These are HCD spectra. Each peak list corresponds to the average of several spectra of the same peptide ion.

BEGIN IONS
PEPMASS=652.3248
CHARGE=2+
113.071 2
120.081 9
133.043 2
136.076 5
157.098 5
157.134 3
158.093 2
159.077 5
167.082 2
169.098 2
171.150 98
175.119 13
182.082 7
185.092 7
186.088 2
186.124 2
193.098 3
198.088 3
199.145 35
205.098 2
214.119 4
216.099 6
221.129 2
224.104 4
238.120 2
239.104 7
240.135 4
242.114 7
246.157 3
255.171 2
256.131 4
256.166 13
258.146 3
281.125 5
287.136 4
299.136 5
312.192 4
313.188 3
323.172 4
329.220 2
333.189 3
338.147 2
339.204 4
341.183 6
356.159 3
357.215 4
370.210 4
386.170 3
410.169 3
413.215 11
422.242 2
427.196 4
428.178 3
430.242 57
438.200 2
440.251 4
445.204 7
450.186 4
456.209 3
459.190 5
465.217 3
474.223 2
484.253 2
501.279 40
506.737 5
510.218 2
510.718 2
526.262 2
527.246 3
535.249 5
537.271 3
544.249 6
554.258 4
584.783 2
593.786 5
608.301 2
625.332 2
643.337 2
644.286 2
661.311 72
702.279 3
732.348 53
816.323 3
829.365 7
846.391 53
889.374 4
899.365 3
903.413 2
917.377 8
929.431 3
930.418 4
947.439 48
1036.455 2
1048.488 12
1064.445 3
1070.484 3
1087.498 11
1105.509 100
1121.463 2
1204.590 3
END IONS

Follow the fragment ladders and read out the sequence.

The neutral mass of the precursor (m/z 652.3248, 2+) is 1302.635 Da.

Beginning at water plus a proton (19.018), read the y ions from the C-terminus:
y1 175.119: +156.101 = R
y2 246.157: +71.038 = A
y3 333.189: +87.032 = S
y4 430.242: +97.053 = P
y5 501.279: +71.037 = A
y(n) 661.311: +160.032 = a mass that would fit C + G
y(n) 732.348: +71.037 = A
y(n) 846.391: +114.043 = N
y(n) 947.439: +101.048 = T
y(n) 1048.488: +101.049 = T
y(n) 1105.509: +57.021 = G
From the final y ion to the full peptide (MH+): 198.13 = possibly V + V

b series read N-terminus first; origin at a proton (1.007):
b2 199.145: +198.138 = possibly V + V
b3 256.166: +57.021 = G
b4 357.215: +101.049 = T
b(n) 643.337: +286.122 = an open gap

These singly charged ions give only part of the sequence: [198.138]GTTNA[160.032]APSAR.

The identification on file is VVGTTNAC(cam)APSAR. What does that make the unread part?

VV accounts for the 198.138 gap (calc. 198.137).
C(cam) accounts for the 160.032 gap (calc. 160.031).
Total: 1302.635 Da calculated, 1302.635 Da from the precursor.

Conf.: near certain, 99%
Ions assigned:
mz,ion
133.043,C(cam) immonium
157.098,VG internal
158.093,y1-NH3
159.077,GT internal
167.082,PS-H2O internal
169.098,AP internal
171.150,a2
175.119,y1
185.092,PS internal
186.088,NA internal
198.088,TN-H2O internal
199.145,b2
216.099,TN internal
238.120,APS-H2O internal
240.135,VGT-H2O internal
246.157,y2
256.131,APS internal
256.166,b3
258.146,VGT internal
287.136,TNA internal
329.220,a4
333.189,y3
339.204,b4-H2O
357.215,b4
413.215,y4-NH3
430.242,y4
440.251,b5-H2O
465.217,y9-H2O²⁺
474.223,y9²⁺
484.253,y5-NH3
501.279,y5
544.249,y11-H2O²⁺
593.786,y12-H2O²⁺
625.332,b7-H2O
643.337,b7
644.286,y6-NH3
661.311,y6
732.348,y7
829.365,y8-NH3
846.391,y8
929.431,y9-H2O
930.418,y9-NH3
947.439,y9
1048.488,y10
1087.498,y11-H2O
1105.509,y11